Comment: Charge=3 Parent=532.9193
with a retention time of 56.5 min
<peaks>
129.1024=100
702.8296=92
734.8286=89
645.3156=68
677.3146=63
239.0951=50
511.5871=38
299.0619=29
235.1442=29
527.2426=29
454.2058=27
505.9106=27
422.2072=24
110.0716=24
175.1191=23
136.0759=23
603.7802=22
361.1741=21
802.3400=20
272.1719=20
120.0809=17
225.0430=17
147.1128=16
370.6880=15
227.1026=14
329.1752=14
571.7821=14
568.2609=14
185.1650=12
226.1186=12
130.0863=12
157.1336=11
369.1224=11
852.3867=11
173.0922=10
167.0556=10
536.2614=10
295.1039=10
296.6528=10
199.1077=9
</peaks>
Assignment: KDFALDADENRM[+15.9949]R (confidence 99%)
Cleavages seen: 8 of 12 | Source protein: Not1, isoform H (Not1, A0A0B4LEZ3) | Residues: 1543-1555 | Taxon: Drosophila melanogaster
Fragment annotation: 702.8296 = y12-64^2; 734.8286 = y12^2; 645.3156 = y11-64^2; 677.3146 = y11^2; 511.5871 = p-64^3; 527.2426 = p-17^3; 454.2058 = y7^2; 422.2072 = y7-64^2; 175.1191 = y1; 603.7802 = y10^2; 361.1741 = y5^2; 120.0809 = Imm-F; 227.1026 = b2-17; 329.1752 = y5-64^2; 571.7821 = y10-64^2; 568.2609 = y9^2; 226.1186 = b2-18; 536.2614 = y9-64^2; 296.6528 = y4^2

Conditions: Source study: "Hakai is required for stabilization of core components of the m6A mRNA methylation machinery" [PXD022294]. The biological source of the sample is Drosophila melanogaster. Experimental condition: strain: S2R+; material: cells; genotype: control knockdown (lacZ dsRNA). Digested with trypsin. Setup: Q Exactive Plus, HCD.